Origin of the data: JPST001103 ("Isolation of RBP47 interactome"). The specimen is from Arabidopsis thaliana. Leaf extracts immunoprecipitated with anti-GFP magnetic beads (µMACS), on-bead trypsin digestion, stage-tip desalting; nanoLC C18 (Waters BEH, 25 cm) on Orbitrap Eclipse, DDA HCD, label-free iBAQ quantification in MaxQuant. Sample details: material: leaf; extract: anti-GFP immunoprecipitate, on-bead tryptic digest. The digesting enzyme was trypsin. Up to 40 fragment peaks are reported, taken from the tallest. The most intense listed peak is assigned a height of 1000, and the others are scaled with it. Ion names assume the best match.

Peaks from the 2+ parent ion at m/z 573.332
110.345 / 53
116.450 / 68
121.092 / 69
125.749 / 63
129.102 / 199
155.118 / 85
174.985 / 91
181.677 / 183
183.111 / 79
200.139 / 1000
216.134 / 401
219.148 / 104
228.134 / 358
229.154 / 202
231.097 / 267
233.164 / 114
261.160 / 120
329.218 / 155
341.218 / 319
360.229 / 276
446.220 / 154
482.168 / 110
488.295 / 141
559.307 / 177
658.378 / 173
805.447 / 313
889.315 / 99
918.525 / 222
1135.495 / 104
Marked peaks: 231.097 y2, 446.220 y4, 559.307 y5, 658.378 y6, 805.447 y7, 918.525 y8, 228.134 b2, 341.218 b3, 488.295 b4, 200.139 a2, 216.134 internal-SK, 233.164 internal-LF-CO, 261.160 internal-LF, 329.218 internal-ISK, 360.229 internal-LFV
Suggested sequence: NILFVISKPD, 99%
Mods: none | Formula: C54H88N12O15 | Bonds covered: 6 of 9 | Measured neutral mass: 1144.649 Da | Termini: one end was not made by the enzyme | Residues the ladder does not order: N1-I2, S7-K8, P9-D10